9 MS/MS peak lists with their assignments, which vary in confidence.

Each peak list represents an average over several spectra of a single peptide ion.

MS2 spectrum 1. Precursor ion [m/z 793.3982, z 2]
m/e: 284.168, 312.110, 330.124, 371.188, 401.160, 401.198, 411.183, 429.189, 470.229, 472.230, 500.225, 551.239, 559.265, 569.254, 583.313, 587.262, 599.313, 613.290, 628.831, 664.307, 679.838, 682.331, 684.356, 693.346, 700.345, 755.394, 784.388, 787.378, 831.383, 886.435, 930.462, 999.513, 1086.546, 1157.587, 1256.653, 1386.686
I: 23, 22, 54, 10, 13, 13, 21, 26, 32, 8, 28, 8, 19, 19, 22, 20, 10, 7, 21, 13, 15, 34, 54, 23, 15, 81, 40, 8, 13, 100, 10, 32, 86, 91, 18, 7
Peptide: EAEVASLMATLGEHK
Estimated confidence: very high
Elemental formula: C67H112N18O24S
Calculated mass: 1584.7818 Da
Explained intensity: 91%
What each peak is:
y8+ 886.435
y11+ 1157.587
y10+ 1086.546
y7+ 755.394
b3+ 330.124
y6+ 684.356
p-H2O++ 784.388
b7-H2O+ 682.331
y4+ 470.229
y9+ 999.513
b5+ 500.225
b4+ 429.189
y13++ 693.346
y2+ 284.168
y5+ 583.313
b3-H2O+ 312.110
b4-H2O+ 411.183
y12++ 628.831
b6+ 587.262
a6+ 559.265
b6-H2O+ 569.254
y12+ 1256.653
b7+ 700.345
b8+ 831.383
a4+ 401.198
int. AEVA 371.188
a5+ 472.230

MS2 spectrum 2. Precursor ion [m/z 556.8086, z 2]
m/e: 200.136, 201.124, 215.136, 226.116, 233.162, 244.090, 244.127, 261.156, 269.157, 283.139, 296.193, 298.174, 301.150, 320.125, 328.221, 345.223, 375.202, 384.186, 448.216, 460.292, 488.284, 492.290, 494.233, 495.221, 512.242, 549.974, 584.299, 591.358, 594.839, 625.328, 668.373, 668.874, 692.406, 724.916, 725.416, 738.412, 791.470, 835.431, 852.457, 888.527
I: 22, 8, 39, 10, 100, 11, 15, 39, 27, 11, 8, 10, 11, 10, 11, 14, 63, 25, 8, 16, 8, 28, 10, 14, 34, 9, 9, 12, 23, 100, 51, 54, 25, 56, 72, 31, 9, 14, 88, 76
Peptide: FLNILQDLH
Estimated confidence: very high
Elemental formula: C52H81N13O14
Calculated mass: 1111.6026 Da
Explained intensity: 49%
Organism: Zea mays
What each peak is:
a2+ 233.162
y5+ 625.328
y7+ 852.457
b3+ 375.202
b2+ 261.156
y4+ 512.242
y6+ 738.412
y2+ 269.157
y3+ 384.186
a4+ 460.292
y4-NH3+ 495.221
y7-NH3+ 835.431
int. QD 244.090
y4-H2O+ 494.233
b4+ 488.284

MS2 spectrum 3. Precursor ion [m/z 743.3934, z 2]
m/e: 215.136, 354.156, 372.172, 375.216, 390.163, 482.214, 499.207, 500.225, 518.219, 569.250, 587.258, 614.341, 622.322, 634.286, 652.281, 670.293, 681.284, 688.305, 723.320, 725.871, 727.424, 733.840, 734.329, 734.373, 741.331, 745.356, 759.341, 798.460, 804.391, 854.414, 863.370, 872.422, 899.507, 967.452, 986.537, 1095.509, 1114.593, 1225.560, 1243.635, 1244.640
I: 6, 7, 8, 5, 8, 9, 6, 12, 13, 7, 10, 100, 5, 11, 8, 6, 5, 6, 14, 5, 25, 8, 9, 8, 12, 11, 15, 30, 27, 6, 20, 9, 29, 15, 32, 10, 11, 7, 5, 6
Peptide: EIEQSTAIPAADLK
Estimated confidence: very high
Elemental formula: C64H108N16O24
Calculated mass: 1484.7722 Da
Explained intensity: 67%
What each peak is:
y6+ 614.341
y10+ 986.537
y8+ 798.460
y9+ 899.507
y7+ 727.424
b7+ 759.341
b4+ 500.225
b7-H2O+ 741.331
y11+ 1114.593
b5+ 587.258
b8+ 872.422
b4-H2O+ 482.214
p-H2O++ 734.373
b3+ 372.172
b5-H2O+ 569.250
b6-H2O+ 670.293
b8-H2O+ 854.414
b6+ 688.305
a2+ 215.136
y12+ isotope 1244.640
y12++ 622.322
y3+ 375.216
y12+ 1243.635

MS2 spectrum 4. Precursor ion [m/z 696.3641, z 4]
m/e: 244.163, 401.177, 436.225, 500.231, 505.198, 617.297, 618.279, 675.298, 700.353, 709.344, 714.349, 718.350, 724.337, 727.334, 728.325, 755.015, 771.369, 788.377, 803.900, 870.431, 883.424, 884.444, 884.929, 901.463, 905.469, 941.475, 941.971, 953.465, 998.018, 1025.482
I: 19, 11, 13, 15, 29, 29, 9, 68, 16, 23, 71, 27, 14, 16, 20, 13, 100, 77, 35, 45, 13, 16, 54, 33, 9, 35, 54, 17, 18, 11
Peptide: FQNDVALLLYGLHQQATVGPC(+57.02)NVPK
Estimated confidence: high
Elemental formula: C125H196N34O36S
Calculated mass: 2781.4272 Da
Explained intensity: 81%
What each peak is:
y7+ 771.369
b7+ 788.377
y6+ 714.349
b6+ 675.298
y17++ isotope 941.971
y16++ 884.929
y8+ 870.431
y17++ 941.475
b8+ 901.463
b4+ 505.198
y5+ 617.297
y13++ 718.350
y13-H2O++ 709.344
y2+ 244.163
y18++ 998.018
y9-H2O+ 953.465
b8-NH3+ 884.444
int. GLHQ 436.225
y10-NH3+ 1025.482

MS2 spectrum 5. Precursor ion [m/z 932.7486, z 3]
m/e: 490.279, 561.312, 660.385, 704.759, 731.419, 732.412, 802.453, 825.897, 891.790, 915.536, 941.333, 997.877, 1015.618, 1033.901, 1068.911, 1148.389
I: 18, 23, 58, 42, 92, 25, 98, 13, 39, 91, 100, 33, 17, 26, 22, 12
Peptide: FGHDWDETC(+57.02)MQMDEVLAAVAETIK
Estimated confidence: high
Elemental formula: C120H182N30O41S3
Calculated mass: 2795.2241 Da
Explained intensity: 86%
What each peak is:
b15++ 941.333
y8+ 802.453
y7+ 731.419
y9+ 915.536
y6+ 660.385
b14++ 891.790
b16++ 997.877
y7+ isotope 732.412
y5+ 561.312
b18++ 1068.911
y4+ 490.279
b9+ 1148.389

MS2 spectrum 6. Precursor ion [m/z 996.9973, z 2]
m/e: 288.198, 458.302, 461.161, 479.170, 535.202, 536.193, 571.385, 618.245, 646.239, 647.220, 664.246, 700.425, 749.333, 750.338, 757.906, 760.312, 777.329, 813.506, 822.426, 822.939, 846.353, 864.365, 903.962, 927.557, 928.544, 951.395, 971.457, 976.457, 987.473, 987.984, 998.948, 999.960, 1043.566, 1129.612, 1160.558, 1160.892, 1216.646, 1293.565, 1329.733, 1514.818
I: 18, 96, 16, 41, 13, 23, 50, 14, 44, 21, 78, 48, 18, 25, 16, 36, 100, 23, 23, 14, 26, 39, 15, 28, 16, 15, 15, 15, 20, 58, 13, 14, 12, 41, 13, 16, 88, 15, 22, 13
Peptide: EGYEGQISSN(+0.98)NIEIGIIR
Estimated confidence: moderate
Competing matches: EGYEGQISSNN(+0.98)IEIGIIR [very low]
What each peak is, assuming the first:
b7+ 777.329
y4+ 458.302
y11+ 1216.646
b6+ 664.246
p-H2O++ 987.984
y5+ 571.385
y6+ 700.425
b6-H2O+ 646.239
y10+ 1129.612
b4+ 479.170
b8+ 864.365
b7-NH3+ 760.312
y8+ 927.557
b8-H2O+ 846.353
y7+ 813.506
b5+ 536.193
y15++ 822.426
y12+ 1329.733
b6-NH3+ 647.220
a7+ 749.333
y2+ 288.198
y14++ 757.906
b4-H2O+ 461.161
b12+ 1293.565
y16++ 903.962
b9+ 951.395
y15++ isotope 822.939
y14+ 1514.818

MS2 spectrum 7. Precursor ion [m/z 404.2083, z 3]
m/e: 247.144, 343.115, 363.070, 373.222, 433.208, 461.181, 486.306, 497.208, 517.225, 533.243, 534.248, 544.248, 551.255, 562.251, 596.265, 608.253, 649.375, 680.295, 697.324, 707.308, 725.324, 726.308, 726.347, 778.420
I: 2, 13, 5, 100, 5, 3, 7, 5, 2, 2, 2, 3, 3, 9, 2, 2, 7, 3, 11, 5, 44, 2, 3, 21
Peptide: GEFVEYIPTR
Estimated confidence: high
Elemental formula: C56H83N13O17
Calculated mass: 1209.6030 Da
Explained intensity: 82%
What each peak is:
y3+ 373.222
b6+ 725.324
y6+ 778.420
a6+ 697.324
b5+ 562.251
y5+ 649.375
y4+ 486.306
b4+ 433.208
b6-H2O+ 707.308
b5-H2O+ 544.248
int. FV 247.144

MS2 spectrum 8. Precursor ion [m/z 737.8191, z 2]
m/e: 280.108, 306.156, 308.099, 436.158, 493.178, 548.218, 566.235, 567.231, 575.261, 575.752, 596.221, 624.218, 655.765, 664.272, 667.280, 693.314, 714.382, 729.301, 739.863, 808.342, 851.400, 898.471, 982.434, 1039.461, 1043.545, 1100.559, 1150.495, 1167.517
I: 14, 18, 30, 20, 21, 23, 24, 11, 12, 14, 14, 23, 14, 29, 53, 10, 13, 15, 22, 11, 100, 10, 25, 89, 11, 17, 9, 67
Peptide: FC(+57.02)QGMLATMEMR
Estimated confidence: very high
Elemental formula: C60H99N17O18S4
Calculated mass: 1473.6237 Da
Explained intensity: 89%
What each peak is:
y7+ 851.400
y9+ 1039.461
y10+ 1167.517
y5+ 667.280
b2+ 308.099
y11++ 664.272
y8+ 982.434
y4+ 566.235
y4-H2O+ 548.218
b5+ 624.218
b4+ 493.178
b3+ 436.158
y2+ 306.156
p-NH3++ 729.301
y11-NH3++ 655.765
a5+ 596.221
a2+ 280.108
y10-NH3++ 575.752
y10-H2O++ 575.261
b7+ 808.342
y4+ isotope 567.231
y10-NH3+ 1150.495

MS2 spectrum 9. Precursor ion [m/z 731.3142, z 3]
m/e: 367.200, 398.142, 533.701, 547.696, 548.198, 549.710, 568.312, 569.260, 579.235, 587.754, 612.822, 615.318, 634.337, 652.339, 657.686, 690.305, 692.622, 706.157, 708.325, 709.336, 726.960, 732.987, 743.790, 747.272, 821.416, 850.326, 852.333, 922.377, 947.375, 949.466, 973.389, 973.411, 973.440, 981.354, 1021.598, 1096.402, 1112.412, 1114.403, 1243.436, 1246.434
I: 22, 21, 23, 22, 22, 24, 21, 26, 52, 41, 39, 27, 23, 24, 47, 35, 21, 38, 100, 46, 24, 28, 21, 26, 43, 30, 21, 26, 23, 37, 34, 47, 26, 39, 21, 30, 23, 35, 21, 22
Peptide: EHMDAYFSMMQIMSTNQK
Estimated confidence: high
Elemental formula: C92H142N24O30S4
Calculated mass: 2190.9207 Da
Explained intensity: 35%
What each peak is:
y6+ 708.325
y6+ isotope 709.336
y7+ 821.416
b8+ 981.354
y8+ 949.466
y6-H2O+ 690.305
b6+ 747.272
b9+ 1112.412
b9-H2O++ isotope 548.198
b9-H2O++ 547.696
b10+ 1243.436
b3+ 398.142

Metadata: The sample comes from Zea mays. The experiment used CID for fragmentation.